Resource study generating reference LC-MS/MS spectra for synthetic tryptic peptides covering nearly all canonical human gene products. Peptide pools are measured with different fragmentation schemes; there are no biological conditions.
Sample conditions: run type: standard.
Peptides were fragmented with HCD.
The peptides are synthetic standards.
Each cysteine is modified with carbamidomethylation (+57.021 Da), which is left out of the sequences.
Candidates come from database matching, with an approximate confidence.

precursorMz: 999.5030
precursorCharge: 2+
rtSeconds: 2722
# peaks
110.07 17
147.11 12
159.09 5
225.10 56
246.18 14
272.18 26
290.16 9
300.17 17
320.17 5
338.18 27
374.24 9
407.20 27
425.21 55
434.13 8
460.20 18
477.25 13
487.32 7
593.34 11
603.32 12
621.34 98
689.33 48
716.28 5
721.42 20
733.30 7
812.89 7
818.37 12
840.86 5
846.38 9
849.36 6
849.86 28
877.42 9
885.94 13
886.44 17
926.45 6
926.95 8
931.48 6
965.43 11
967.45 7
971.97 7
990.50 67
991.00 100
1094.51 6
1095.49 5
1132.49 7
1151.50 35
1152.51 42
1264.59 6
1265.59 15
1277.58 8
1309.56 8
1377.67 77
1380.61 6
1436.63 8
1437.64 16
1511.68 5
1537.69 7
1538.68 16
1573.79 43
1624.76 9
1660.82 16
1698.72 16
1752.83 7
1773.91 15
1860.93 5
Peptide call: HSLSPVPWEEDSFLQVK - 99%
Molecular formula: C92H136N22O28
Monoisotopic mass: 1996.9894 Da
Error: +1.0 ppm
Intensity explained: 61%
Bonds covered: 10 of 16
Fragment ions:
y1 +K	147.11
y2 +V	246.18
y3 +Q	374.24
y4 +L	487.32
y6 +SF	721.42
y11	1377.67
y13 +PV	1573.79
y14 +S	1660.82
y15 +L	1773.91
y16 +S	1860.93
b2 +HS	225.10
b3 +L	338.18
b4 +S	425.21
b6 +PV	621.34
b11	1277.58
b13 +SF	1511.68
b14 +L	1624.76
b14 2+	812.89
b15 +Q	1752.83
b16 2+ +V	926.45
b3-H2O	320.17
b4-H2O	407.20
b6-H2O	603.32
a6	593.34
precursor-H2O 2+	990.50
imm(H)	110.07
imm(W)	159.09
b16 2+ iso1	926.95
precursor-H2O 2+ iso1	991.00